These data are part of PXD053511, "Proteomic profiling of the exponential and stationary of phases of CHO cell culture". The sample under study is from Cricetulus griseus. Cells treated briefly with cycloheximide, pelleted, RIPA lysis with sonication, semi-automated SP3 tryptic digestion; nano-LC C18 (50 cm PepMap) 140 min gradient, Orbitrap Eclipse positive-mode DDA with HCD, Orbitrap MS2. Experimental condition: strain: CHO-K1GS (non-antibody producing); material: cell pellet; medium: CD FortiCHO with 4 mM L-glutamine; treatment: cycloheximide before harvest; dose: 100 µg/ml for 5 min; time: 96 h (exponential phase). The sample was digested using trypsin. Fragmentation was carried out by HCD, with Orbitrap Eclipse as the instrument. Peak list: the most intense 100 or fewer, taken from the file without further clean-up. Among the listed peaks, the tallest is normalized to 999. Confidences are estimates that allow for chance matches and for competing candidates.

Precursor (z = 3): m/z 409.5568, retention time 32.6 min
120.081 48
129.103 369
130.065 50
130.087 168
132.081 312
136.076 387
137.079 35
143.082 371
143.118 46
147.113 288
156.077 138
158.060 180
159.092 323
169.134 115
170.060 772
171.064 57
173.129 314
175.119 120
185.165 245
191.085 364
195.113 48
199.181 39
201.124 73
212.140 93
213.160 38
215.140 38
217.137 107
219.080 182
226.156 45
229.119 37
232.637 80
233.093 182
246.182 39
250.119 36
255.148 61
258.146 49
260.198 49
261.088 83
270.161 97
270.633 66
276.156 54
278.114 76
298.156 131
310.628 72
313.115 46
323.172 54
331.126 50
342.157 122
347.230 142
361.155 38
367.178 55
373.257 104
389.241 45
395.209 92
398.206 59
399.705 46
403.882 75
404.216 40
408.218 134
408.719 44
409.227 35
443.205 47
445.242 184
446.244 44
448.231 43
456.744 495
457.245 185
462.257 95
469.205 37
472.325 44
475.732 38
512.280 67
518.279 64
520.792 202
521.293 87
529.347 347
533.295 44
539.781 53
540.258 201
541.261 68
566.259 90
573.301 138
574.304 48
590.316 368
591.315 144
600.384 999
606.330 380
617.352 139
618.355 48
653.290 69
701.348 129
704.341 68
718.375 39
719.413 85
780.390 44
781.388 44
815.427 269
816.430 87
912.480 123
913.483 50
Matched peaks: y1+ +K at 147.113 | y2+ +I at 260.198 | y3+ +S at 347.230 | y4+ +D at 462.257 | y5+ +A at 533.295 | y6+ +G at 590.316 | y7+ +Q at 718.375 | y8+ +P at 815.427 | y9+ +P at 912.480 | y9++ at 456.744 | y10++ +K at 520.792 | b4++ at 255.148 | y1-H2O+ at 129.103 | y1-NH3+ at 130.087 | y5-H2O++ at 258.146 | y7-NH3+ at 701.348 | y8-NH3++ at 399.705 | y9-NH3++ at 448.231 | y10-NH3++ at 512.280 | b2-NH3+ at 298.156 | b3-NH3+ at 395.209 | precursor-NH3+++ at 403.882 | int(PPQ) at 323.172 | int(GADS) at 331.126 | int(PQGAD) at 469.205 | int(PPQGAD) at 566.259 | W immonium at 159.092 | precursor-NH3+++ 13C at 404.216 | y9++ 13C at 457.245 | y10++ 13C at 521.293 | y6+ 13C at 591.315 | y8+ 13C at 816.430 | y9+ 13C at 913.483
Likeliest peptide: WKPPQGADSIK
Match confidence: very high, 99%
Modified residues: none; Formula: C56H87N15O16; Theoretical neutral mass: 1225.6455 Da; Explained intensity: 34%; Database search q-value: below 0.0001; From protein: Poly(U)-binding-splicing factor PUF60 (Puf60, A0A8C2MFY3); Position in protein: 38-48; Organism: Cricetulus griseus; Residues whose order the peaks leave open: none